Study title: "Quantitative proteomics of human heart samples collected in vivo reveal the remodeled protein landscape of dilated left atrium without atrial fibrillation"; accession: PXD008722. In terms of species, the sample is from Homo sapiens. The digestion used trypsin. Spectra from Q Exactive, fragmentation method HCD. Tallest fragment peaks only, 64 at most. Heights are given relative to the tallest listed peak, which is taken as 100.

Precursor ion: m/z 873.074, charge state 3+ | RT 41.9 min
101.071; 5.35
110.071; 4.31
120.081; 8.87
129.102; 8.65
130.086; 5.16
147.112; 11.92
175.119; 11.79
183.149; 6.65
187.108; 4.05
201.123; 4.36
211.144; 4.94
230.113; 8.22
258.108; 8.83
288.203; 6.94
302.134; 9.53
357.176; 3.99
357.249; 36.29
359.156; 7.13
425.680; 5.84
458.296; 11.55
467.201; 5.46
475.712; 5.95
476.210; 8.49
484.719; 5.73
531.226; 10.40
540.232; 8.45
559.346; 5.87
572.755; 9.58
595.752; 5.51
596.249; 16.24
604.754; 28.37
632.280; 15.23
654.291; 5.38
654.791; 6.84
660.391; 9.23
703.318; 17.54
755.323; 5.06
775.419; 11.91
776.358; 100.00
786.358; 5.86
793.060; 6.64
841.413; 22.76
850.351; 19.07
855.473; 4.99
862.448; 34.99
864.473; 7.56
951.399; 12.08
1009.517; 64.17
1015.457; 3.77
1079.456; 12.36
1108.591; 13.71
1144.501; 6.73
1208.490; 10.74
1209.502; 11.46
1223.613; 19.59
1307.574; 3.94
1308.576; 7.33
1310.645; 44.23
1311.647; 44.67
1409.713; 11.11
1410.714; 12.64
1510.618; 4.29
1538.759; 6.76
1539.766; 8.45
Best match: ARM(ox)QEAM(ox)TQEVSDVFSDTTTPIK
Probability: 0.99
PTMs: oxidation on M3 and oxidation on M7 | Elemental formula: C108H177N29O42S2 | Calculated mass: 2616.2047 Da | Matched intensity: 73% | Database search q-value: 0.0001 | Protein match: Vinculin (VCL, P18206) | Organism: Homo sapiens | Order taken from the database: A1-E5, P21-I22
Peak labels:
* 101.071 = imm Q
* 120.081 = imm F
* 129.102 = y1-H2O
* 130.086 = y1-NH3
* 147.112 = y1
* 183.149 = internal-PI-CO
* 187.108 = internal-VS
* 211.144 = internal-PI
* 230.113 = internal-TQ
* 258.108 = internal-QE
* 302.134 = internal-VSD
* 357.176 = internal-QEV
* 357.249 = y3
* 359.156 = internal-TQE
* 425.680 = b7(2+)
* 458.296 = y4
* 467.201 = b8-H2O(2+)
* 531.226 = b9-H2O(2+)
* 540.232 = b9(2+)
* 559.346 = y5
* 595.752 = b10-H2O(2+)
* 604.754 = b10(2+)
* 632.280 = b5
* 654.291 = b11(2+)
* 654.791 = b11(2+) isotope
* 660.391 = y6
* 703.318 = b6
* 755.323 = b13(2+)
* 775.419 = y7
* 786.358 = b7-CH4SO
* 850.351 = b7
* 862.448 = y8
* 951.399 = b8
* 1009.517 = y9
* 1015.457 = b9-CH4SO
* 1079.456 = b9
* 1108.591 = y10
* 1144.501 = b10-CH4SO
* 1208.490 = b10
* 1209.502 = b10 isotope
* 1223.613 = y11
* 1307.574 = b11
* 1310.645 = y12
* 1311.647 = y12 isotope
* 1409.713 = y13
* 1410.714 = y13 isotope
* 1538.759 = y14
* 1539.766 = y14 isotope